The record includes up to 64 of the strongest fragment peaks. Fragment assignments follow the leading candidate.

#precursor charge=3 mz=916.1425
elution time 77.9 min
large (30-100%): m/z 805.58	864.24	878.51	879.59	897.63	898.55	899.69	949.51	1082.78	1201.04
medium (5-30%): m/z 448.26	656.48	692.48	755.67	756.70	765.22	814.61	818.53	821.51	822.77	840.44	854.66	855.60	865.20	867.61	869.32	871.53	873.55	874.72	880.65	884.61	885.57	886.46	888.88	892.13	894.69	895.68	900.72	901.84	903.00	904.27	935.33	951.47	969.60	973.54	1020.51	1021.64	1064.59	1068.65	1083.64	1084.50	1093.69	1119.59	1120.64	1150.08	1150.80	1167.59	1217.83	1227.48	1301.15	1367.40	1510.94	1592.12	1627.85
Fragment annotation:
ion	m/z
y4	448.26
y6 +MI	692.48
y7 +E	821.51
y8 +G	878.51
y9 +A	949.51
y10 +A	1020.51
y11 +V	1119.59
b6	656.48
b9 +VDV	969.60
b10 +I	1082.78
b14²⁺	765.22
b15 +V	1627.85
b15²⁺	814.61
b16²⁺ +V	864.24
b18²⁺ +AA	935.33
b22²⁺	1150.08
b23²⁺ +T	1201.04
b9-H2O	951.47
b10-H2O	1064.59
b14-H2O	1510.94
b15-H2O²⁺	805.58
b21²⁺ or y21-H2O²⁺	1093.69
y8 13C	879.59
y10 13C	1021.64
b10 13C	1083.64
y11 13C	1120.64
Plausible peptides:
1) VTLDNIVDVITDETVVAAGEMITAEK	probable, 90%
Molecular formula: C118H200N28O44S; Calculated mass: 2745.3994 Da; Precursor mass error: +2.3 ppm; Intensity explained: 54%; Backbone bonds with an ion: 12 of 25; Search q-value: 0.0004; Measured neutral mass: 2745.406 Da; Order not fixed by the main ion series: V1-I6, V7-V9, T11-T14, M21-I22, A24-K26

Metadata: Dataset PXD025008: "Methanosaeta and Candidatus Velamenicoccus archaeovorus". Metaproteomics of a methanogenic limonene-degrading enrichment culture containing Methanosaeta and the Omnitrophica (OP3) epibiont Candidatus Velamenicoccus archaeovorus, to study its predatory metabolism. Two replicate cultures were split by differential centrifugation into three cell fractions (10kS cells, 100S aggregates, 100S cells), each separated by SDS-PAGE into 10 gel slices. Sample details: run type: fraction series; organism: Methanosaeta and Candidatus Velamenicoccus archaeovorus (enrichment culture); material: cells; medium: methanogenic medium with limonene as carbon source; extract: 10 000 S pellet (10kS cells); fraction: gel slice 02. Proteolysis was carried out with trypsin. Instrument used: LTQ Orbitrap Velos. Fragmentation used: CID. Fragment m/z values are accurate only to about 0.5.